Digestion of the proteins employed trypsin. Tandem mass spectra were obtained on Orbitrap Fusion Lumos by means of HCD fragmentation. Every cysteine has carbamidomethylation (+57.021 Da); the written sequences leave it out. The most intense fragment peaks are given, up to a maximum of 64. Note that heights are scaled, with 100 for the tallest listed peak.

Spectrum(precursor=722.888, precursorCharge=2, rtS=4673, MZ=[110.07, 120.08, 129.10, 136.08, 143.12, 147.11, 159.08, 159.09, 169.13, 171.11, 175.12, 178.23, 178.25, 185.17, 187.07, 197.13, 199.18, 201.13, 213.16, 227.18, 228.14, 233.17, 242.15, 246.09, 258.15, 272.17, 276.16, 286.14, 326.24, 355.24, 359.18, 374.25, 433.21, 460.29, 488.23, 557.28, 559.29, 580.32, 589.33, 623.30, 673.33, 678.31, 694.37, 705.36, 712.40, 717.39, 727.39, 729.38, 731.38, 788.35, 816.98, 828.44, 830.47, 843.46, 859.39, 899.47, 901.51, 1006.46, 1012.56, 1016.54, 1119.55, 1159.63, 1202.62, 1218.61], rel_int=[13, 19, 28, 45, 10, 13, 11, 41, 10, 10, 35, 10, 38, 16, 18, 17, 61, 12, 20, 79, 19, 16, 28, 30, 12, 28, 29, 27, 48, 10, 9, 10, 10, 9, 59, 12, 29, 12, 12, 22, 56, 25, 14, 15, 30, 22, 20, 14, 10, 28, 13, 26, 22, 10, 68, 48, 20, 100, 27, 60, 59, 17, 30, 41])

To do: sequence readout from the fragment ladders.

Neutral mass 1443.761 Da (precursor m/z 722.888, 2+).

y series, C-terminal residue first, counted from water plus a proton (19.018):
y1 175.12: +156.10 = R
y? 559.29: +384.17 = unidentified residues
y? 673.33: +114.04 = N
y? 788.35: +115.02 = D
y? 859.39: +71.04 = A
y? 1006.46: +147.07 = F
y? 1119.55: +113.09 = L/I
y? 1218.61: +99.06 = V
Remaining mass between the last y ion and MH+: 226.16 = maybe L/I + L/I

b series | from N-terminus | start H+ (1.007):
b2 227.18: +226.17 = maybe L/I + L/I
b3 326.24: +99.06 = V

Putting the steps together: <gap 226.17>VLFADN<gap 384.17>R. This is not a full sequence. Any L could be I.

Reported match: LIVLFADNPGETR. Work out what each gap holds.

LI weighs 226.168, for the gap of 226.17.
PGET weighs 384.164, for the gap of 384.17.
Calculated mass 1443.772 Da; observed 1443.761 Da.

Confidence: 0.90
Fragment ions: y1 (175.12) | y5 (559.29) | y6 (673.33) | y7 (788.35) | y8 (859.39) | y9 (1006.46) | y10 (1119.55) | y11 (1218.61) | b2 (227.18) | b3 (326.24) | a2 (199.18) | F immonium (120.08)